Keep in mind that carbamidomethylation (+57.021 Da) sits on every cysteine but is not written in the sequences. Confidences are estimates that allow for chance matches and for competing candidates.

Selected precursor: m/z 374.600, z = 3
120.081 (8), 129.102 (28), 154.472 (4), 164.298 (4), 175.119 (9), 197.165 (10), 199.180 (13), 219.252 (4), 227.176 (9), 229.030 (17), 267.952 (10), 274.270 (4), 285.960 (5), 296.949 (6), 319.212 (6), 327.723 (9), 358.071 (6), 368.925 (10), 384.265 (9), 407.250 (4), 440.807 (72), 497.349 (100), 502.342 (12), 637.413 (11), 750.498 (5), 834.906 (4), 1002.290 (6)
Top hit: KIILPRLIR
Match confidence: 0.90
Alternative assignments: KLLLLRRPL 0.05
Molecular formula: C53H100N16O10
Calculated mass: 1120.7808 Da
Cleavages seen: 5 of 8
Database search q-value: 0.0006
Protein match: Isoamyl acetate-hydrolyzing esterase 1 homolog (IAH1, Q2TAA2)
Observed mass: 1120.778 Da
Residues whose order the peaks leave open: P5-I8
Peak labels (top candidate): 175.12 y1, 327.72 y5^2+, 384.27 y6^2+, 440.81 y7^2+, 497.35 y8^2+, 637.41 y5-NH3, 319.21 y5-NH3^2+, 750.50 y6-NH3, 368.93 p-NH3^3+, 199.18 II-CO internal, 227.18 II internal

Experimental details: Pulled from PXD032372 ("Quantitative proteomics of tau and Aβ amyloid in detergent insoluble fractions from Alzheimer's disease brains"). Source organism: Homo sapiens. Recorded for this sample: material: frontal cortex; clinical group: Alzheimer's disease. Digestion was done with Lys-N. Recorded with HCD fragmentation (instrument: Orbitrap Eclipse).